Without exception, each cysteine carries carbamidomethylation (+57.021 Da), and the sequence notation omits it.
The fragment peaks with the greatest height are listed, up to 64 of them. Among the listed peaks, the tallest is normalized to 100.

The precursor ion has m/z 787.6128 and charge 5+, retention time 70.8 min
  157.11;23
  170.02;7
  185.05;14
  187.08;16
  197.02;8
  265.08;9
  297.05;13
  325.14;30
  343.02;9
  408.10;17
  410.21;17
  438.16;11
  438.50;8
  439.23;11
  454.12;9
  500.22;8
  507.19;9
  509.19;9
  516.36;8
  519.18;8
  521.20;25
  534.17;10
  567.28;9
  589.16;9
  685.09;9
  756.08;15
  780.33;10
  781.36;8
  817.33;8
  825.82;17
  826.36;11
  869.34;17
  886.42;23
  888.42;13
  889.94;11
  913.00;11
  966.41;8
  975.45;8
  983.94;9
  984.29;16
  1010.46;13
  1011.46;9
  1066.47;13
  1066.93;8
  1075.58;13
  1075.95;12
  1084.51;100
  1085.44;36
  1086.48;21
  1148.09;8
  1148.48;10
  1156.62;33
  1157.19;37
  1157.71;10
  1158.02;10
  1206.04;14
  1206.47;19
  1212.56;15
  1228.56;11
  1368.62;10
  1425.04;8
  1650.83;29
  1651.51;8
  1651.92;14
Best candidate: AISNNEADAVTLD(-h2o)GGLVYEAGLKPNNLKPVVAEFHGTK, probability 35% or anything else, probability 65%
Interpreted peaks:
  157.11;23 <a2>
  170.02;7 <?>
  185.05;14 <b2>
  187.08;16 <?>
  197.02;8 <?>
  265.08;9 <?>
  297.05;13 <?>
  325.14;30 <?>
  343.02;9 <?>
  408.10;17 <b8^2+>
  410.21;17 <?>
  438.16;11 <?>
  438.50;8 <?>
  439.23;11 <?>
  454.12;9 <?>
  500.22;8 <b5>
  507.19;9 <?>
  509.19;9 <?>
  516.36;8 <?>
  519.18;8 <?>
  521.20;25 <?>
  534.17;10 <?>
  567.28;9 <?>
  589.16;9 <y5>
  685.09;9 <?>
  756.08;15 <?>
  780.33;10 <?>
  781.36;8 <?>
  817.33;8 <?>
  825.82;17 <y15^2+>
  826.36;11 <?>
  869.34;17 <b9-NH3>
  886.42;23 <b9>
  888.42;13 <y8>
  889.94;11 <y16^2+>
  913.00;11 <?>
  966.41;8 <?>
  975.45;8 <?>
  983.94;9 <y28^3+>
  984.29;16 <?>
  1010.46;13 <?>
  1011.46;9 <?>
  1066.47;13 <?>
  1066.93;8 <?>
  1075.58;13 <y20^2+>
  1075.95;12 <?>
  1084.51;100 <y10>
  1085.44;36 <y10 isotope>
  1086.48;21 <?>
  1148.09;8 <?>
  1148.48;10 <?>
  1156.62;33 <y21^2+>
  1157.19;37 <?>
  1157.71;10 <?>
  1158.02;10 <?>
  1206.04;14 <?>
  1206.47;19 <y22^2+>
  1212.56;15 <y11>
  1228.56;11 <?>
  1368.62;10 <y26^2+>
  1425.04;8 <y27^2+>
  1650.83;29 <y15>
  1651.51;8 <?>
  1651.92;14 <?>

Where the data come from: Digested with trypsin. Peptides were fragmented with HCD. Fragment masses are of low resolution, good to about 0.5 m/z.